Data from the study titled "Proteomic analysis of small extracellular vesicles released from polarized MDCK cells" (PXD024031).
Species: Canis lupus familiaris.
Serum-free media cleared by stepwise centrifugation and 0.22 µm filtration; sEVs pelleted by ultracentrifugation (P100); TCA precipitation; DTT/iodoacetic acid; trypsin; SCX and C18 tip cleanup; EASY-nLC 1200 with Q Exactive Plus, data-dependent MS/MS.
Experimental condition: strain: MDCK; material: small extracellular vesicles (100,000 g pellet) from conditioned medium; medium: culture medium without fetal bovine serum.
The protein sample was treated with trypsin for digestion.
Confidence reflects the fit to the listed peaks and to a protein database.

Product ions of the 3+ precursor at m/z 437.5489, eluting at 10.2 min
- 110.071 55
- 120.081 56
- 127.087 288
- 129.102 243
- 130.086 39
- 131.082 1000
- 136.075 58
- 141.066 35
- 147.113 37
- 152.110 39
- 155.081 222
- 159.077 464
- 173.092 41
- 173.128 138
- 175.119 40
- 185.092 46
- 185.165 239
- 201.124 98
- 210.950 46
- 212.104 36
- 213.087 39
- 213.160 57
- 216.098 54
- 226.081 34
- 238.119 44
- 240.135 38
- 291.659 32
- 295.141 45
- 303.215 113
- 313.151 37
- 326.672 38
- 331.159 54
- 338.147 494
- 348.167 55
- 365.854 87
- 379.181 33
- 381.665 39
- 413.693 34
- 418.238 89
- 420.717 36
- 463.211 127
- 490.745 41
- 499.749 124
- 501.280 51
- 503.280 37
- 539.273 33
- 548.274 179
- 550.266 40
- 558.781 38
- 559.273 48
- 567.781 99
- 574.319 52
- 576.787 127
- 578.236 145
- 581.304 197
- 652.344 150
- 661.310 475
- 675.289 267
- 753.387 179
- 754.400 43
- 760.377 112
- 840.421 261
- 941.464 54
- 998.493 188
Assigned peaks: y(1) +K (147.113), y(2) +R (303.215), y(2)++ (152.110), y(3) +D (418.238), y(4) +Y (581.304), y(5) +A (652.344), y(5)++ (326.672), y(6) +T (753.387), y(7) +S (840.421), y(7)++ (420.717), y(8) +T (941.464), y(9) +G (998.493), y(9)++ (499.749), y(10)++ +P (548.274), y(10)+++ (365.854), y(11)++ +G (576.787), b(2) +SA (159.077), b(3) +G (216.098), b(4) +P (313.151), y(1)-H2O (129.102), y(1)-NH3 (130.086), y(9)-H2O++ (490.745), y(10)-H2O++ (539.273), y(11)-H2O++ (567.781), b(2)-H2O (141.066), b(4)-H2O (295.141), a(2) (131.082), internal GP-CO (127.087), internal GP (155.081), internal TA (173.092), internal GPG (212.104), Imm-Y (136.075)
Possible sequences:
#1 SAGPGTSTAYDRK [99%]
Chemical formula: C54H87N17O21 | Calculated mass: 1309.6262 Da | Cleavages seen: 11 of 12 | Source protein: Claudin-3 (CLDN3, Q95KM5) | Location: 203-215 | Protein's organism: Canis lupus | Neutral mass: 1309.625 Da